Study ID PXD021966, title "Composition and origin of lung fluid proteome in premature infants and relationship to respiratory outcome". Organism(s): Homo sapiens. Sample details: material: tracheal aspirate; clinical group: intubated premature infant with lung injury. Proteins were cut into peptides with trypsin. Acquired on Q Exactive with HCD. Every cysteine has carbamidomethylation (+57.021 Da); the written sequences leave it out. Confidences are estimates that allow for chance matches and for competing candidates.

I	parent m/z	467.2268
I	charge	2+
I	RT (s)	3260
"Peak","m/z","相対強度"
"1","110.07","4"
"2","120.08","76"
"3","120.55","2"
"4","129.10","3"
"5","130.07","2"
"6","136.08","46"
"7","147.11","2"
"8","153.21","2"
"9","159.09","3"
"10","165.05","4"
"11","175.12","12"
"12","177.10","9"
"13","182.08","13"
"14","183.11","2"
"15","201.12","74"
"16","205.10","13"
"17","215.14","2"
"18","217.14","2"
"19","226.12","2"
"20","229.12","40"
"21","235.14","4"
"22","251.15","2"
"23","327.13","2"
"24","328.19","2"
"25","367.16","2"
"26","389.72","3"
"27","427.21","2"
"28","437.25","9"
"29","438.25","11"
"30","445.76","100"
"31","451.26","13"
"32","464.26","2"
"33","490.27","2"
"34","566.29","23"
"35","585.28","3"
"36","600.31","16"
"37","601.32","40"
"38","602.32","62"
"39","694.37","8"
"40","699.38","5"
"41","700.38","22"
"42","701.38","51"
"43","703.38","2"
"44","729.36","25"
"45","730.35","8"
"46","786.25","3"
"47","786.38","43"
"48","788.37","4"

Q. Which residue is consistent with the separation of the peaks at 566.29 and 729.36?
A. gap=163.07; residue=tyrosine (Y); residue mass=163.06

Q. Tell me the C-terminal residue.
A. Arginine (R).

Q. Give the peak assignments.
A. 175.12 is y(1) +R; 451.26 is y(3) +LY; 566.29 is y(4) +D; 729.36 is y(5) +Y; 786.38 is y(6) +G; 205.10 is b(2) +FG; 177.10 is a(2); 120.08 is imm(F); 136.08 is imm(Y)

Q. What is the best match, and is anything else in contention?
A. FGYDLYR
ID confidence: 98%
Competing matches: none

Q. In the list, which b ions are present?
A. b2.

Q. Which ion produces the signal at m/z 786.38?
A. m/z 786.38 is assigned as y(6), that is, the last 6 residues (GYDLYR), charge 1+.

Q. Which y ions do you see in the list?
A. y1, y3, y4, y5 and y6.

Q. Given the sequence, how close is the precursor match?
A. -0.2 ppm, based on a calculated m/z of 467.2269.